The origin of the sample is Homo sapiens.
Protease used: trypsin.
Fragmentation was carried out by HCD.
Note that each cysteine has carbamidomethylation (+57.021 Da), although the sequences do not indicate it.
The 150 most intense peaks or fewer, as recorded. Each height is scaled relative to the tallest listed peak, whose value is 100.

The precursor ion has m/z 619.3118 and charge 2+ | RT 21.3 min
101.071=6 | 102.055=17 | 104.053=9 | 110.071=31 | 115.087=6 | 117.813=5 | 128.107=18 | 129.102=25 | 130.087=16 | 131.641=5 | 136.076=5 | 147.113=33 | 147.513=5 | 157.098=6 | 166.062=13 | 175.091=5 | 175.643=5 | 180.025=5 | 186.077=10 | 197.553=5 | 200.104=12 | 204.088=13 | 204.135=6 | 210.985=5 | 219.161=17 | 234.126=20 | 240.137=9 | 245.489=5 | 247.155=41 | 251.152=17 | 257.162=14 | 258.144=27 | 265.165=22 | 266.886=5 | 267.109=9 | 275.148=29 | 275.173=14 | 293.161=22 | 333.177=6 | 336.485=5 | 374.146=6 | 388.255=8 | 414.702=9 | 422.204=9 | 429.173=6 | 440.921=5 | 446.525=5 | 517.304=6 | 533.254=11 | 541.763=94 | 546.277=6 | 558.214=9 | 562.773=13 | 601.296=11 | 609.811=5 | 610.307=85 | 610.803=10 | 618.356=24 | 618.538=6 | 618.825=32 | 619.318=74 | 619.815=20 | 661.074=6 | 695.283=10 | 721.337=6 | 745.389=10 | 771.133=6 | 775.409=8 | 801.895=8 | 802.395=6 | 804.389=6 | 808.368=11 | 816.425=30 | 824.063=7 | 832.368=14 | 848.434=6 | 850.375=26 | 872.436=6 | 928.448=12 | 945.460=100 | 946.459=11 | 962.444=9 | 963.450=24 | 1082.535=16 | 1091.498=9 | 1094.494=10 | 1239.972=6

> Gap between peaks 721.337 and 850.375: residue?
Between the peaks lies a gap of 129.038, matching glutamate (E), for which the residue mass is 129.043.

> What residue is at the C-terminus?
Lysine, i.e. K.

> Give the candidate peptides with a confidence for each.
(ac)-LHEANNELQK [secure]

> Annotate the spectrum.
945.460 (y(8)); 541.763 (y(9)²⁺); 610.307 (prec-H2O²⁺); 619.318 (prec²⁺); 147.113 (y(1)); 110.071 (H immonium); 816.425 (y(7)); 275.148 (b(2)-H2O); 258.144 (y(2)-NH3); 850.375 (b(7)); 129.102 (y(1)-H2O); 963.450 (b(8)); 265.165 (a(2)); 293.161 (b(2)); 619.815 (prec²⁺ 13C); 128.107 (a(1)); 102.055 (E immonium); 130.087 (y(1)-NH3); 1082.535 (y(9)); 275.173 (y(2)); 832.368 (b(7)-H2O); 257.162 (y(2)-H2O); 928.448 (y(8)-NH3); 946.459 (y(8) 13C); 533.254 (y(9)-NH3²⁺); 745.389 (y(6)); 610.803 (prec-H2O²⁺ 13C); 422.204 (b(3)); 1091.498 (b(9)); 267.109 (internal HE); 388.255 (y(3)); 101.071 (Q immonium); 517.304 (y(4)); 429.173 (internal EANN); 721.337 (b(6))